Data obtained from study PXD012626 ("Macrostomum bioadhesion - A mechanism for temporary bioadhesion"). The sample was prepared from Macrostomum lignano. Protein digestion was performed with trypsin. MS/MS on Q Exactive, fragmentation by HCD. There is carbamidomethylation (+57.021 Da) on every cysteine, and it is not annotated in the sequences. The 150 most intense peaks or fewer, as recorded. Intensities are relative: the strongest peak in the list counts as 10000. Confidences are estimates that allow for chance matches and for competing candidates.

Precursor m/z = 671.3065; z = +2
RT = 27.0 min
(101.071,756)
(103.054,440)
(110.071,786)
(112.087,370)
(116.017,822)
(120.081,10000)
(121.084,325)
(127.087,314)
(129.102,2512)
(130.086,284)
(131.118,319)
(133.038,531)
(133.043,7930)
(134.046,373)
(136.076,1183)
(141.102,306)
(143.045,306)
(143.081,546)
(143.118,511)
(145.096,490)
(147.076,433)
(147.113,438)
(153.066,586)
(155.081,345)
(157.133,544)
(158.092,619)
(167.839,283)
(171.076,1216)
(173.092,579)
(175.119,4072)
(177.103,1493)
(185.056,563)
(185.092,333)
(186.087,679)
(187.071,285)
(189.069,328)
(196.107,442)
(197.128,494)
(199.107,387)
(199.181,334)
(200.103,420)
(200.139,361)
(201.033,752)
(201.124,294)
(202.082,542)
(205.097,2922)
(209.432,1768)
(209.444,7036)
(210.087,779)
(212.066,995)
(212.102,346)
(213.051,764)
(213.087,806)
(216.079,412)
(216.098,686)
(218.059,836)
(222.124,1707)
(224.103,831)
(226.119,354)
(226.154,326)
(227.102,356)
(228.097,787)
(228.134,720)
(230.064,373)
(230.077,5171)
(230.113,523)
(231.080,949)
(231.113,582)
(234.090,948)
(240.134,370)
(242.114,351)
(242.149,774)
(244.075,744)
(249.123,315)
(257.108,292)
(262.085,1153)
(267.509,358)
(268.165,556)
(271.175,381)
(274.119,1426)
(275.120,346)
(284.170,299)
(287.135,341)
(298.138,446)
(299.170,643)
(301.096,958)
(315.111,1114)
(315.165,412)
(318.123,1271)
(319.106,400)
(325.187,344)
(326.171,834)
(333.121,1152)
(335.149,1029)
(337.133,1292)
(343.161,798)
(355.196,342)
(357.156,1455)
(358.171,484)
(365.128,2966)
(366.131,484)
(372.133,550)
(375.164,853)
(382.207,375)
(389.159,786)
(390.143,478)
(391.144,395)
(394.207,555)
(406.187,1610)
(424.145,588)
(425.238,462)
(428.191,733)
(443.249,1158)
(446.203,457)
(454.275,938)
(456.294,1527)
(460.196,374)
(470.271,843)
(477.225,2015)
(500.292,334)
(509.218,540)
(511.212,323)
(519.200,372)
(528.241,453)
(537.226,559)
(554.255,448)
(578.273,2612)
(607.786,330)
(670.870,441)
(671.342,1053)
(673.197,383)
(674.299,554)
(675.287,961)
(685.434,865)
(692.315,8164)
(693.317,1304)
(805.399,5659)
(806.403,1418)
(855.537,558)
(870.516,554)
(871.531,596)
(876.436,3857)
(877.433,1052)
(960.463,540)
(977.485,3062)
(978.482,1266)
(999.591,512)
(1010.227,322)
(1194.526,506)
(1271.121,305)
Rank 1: FGCTAINTAACR (0.99)
Chemical formula: C54H88N18O18S2 | Theoretical neutral mass: 1340.5965 Da | Precursor mass error: +1.4 ppm | Share of listed intensity explained: 54% | Source protein: Hcy-binding domain-containing protein (A0A1I8G173) | Residues: 89-100 | Observed mass: 1340.598 Da
Fragment ions:
120.081,F immonium
692.315,y6
133.043,C(cam) immonium
805.399,y7
175.119,y1
876.436,y8
977.485,y9
365.128,b3
205.097,b2
578.273,y5
477.225,y4
406.187,y3
177.103,a2
806.403,y7 isotope
693.317,y6 isotope
337.133,a3
318.123,y2-NH3
978.482,y9 isotope
262.085,CT internal
333.121,CTA internal
315.111,CTA-H2O internal
877.433,y8 isotope
335.149,y2
675.287,y6-NH3
301.096,GCT-H2O internal
234.090,CT-CO internal
218.059,GC internal
389.159,y3-NH3
244.075,CT-H2O internal
228.134,IN internal
216.098,NT internal
299.170,AIN internal
158.092,y1-NH3
173.092,TA internal
674.299,y6-H2O
143.081,AA internal
960.463,y9-NH3
1194.526,y11
145.096,TA-CO internal
358.171,NTAA internal
366.131,b3 isotope
390.143,GCTA internal
319.106,GCT internal
460.196,y4-NH3
134.046,C(cam) immonium isotope
519.200,b5-H2O
112.087,R-NH3 immonium
200.139,IN-CO internal
155.081,TA-H2O internal
287.135,NTA internal
121.084,F immonium isotope